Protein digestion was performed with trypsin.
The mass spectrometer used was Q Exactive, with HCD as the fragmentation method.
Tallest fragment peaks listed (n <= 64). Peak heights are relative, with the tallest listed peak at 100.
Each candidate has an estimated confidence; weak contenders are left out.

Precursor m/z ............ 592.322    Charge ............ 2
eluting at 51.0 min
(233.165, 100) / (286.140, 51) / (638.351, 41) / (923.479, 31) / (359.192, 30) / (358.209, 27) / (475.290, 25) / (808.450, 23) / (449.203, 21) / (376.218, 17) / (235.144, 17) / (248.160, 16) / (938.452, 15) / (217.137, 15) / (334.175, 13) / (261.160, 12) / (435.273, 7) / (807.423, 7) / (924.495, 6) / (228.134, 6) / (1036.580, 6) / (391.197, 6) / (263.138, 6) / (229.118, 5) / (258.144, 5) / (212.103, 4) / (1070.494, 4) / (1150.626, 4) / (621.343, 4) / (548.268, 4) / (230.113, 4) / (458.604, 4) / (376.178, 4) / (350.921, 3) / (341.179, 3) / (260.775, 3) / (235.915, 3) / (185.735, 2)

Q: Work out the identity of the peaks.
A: 233.165 -> a2, 286.140 -> internal-LDG, 638.351 -> y5, 923.479 -> y8, 359.192 -> y3-NH3, 358.209 -> y3-H2O, 475.290 -> y4, 808.450 -> y7, 449.203 -> internal-DGIY, 376.218 -> y3, 235.144 -> internal-YV-CO, 248.160 -> y2, 334.175 -> internal-GIY, 261.160 -> b2, 228.134 -> internal-VQ, 1036.580 -> y9, 391.197 -> internal-YVQ, 263.138 -> internal-YV, 229.118 -> internal-LD, 212.103 -> internal-QT-H2O, 230.113 -> internal-QT

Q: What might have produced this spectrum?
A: FLDGIYVQTK (secure, 99%)

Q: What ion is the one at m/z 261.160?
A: The annotation at m/z 261.160 is b2, which stands for the first 2 residues (FL), charge 1+.

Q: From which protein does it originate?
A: Putative 60S ribosomal protein L9 (LMXM_21_1050, E9AV89), residues 174 to 183.